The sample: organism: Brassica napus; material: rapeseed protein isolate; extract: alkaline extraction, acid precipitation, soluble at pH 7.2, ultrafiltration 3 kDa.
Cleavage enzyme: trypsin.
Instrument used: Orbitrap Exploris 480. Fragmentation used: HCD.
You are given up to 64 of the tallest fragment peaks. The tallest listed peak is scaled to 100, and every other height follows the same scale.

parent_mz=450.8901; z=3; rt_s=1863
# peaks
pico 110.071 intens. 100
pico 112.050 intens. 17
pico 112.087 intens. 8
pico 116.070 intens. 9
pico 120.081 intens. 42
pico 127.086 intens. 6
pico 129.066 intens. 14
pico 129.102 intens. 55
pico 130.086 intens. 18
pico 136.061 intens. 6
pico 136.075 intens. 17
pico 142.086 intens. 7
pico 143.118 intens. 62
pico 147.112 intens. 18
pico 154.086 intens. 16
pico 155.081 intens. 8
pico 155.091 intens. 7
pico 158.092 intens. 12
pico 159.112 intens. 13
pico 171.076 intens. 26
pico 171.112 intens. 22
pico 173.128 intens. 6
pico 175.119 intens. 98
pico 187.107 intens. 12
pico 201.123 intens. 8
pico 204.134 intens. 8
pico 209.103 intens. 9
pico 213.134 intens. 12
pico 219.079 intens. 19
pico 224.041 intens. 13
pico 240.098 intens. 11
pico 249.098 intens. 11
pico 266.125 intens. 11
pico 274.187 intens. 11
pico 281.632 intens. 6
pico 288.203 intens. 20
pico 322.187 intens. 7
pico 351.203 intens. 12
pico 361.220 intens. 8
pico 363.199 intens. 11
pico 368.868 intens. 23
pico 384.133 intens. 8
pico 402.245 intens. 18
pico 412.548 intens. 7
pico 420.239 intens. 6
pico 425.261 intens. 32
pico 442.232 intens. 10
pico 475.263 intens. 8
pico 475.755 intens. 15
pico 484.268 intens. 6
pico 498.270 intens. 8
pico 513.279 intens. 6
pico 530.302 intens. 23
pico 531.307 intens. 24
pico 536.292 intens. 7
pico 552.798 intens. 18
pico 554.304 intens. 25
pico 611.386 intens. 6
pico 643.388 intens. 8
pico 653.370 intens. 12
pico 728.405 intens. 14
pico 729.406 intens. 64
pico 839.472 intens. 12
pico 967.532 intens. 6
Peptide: DMHQK[+58.0055]VEHIR, probability 35% / DMHQK[+58.0055]VEHLR, probability 35% / something else, probability 30%
I/L variants: identical fragment masses.
Precursor neutral mass: 1349.648 Da
Peak assignments (top candidate):
* 110.07 = immonium H
* 112.09 = immonium R-NH3
* 158.09 = y1-NH3
* 175.12 = y1
* 213.13 = y3 2+
* 219.08 = a2
* 288.20 = y2
* 368.87 = y8 3+
* 384.13 = b3
* 412.55 = y9 3+
* 420.24 = y6 2+
* 425.26 = y3
* 475.26 = y7-H2O 2+
* 475.76 = y7-NH3 2+
* 484.27 = y7 2+
* 536.29 = y4-H2O
* 552.80 = y8 2+
* 554.30 = y4
* 653.37 = y5
* 839.47 = y6
* 967.53 = y7